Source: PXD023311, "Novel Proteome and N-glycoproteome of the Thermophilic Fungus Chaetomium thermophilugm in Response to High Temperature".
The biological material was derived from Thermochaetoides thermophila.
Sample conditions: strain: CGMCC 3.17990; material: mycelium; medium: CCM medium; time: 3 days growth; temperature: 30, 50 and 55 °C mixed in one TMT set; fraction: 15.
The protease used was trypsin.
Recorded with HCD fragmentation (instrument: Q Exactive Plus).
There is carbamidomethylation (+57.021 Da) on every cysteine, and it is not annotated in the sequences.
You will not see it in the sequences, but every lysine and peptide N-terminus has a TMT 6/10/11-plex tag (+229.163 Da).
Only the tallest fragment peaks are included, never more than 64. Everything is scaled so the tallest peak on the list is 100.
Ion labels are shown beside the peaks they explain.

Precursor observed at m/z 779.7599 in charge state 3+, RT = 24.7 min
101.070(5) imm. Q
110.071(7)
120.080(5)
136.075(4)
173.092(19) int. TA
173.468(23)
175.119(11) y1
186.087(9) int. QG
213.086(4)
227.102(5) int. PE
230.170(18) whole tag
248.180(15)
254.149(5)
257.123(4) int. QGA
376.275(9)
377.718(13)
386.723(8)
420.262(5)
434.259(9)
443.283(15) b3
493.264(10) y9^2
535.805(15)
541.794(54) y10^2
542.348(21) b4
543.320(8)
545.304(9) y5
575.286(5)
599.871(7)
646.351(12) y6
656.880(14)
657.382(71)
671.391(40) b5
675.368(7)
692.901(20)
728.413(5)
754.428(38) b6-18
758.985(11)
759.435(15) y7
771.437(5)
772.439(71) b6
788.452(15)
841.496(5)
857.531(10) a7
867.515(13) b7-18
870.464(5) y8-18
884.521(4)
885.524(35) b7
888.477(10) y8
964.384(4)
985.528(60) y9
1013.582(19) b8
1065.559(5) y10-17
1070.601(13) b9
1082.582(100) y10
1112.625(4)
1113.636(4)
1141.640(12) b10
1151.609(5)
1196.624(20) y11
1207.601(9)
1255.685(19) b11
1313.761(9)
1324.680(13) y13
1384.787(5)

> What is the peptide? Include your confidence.
GGVVETIQGANPPELTAAVER - near certain, 99%

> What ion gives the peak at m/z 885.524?
m/z 885.524 is labelled b7, which refers to the first 7 residues (GGVVETI), charge 1+.

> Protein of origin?
Thioredoxin domain-containing protein (CTHT_0001030, G0RYY6, Chaetomium thermophilum), residues 84 to 104.

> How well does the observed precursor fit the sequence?
Computed m/z 779.7586, giving +1.7 ppm error.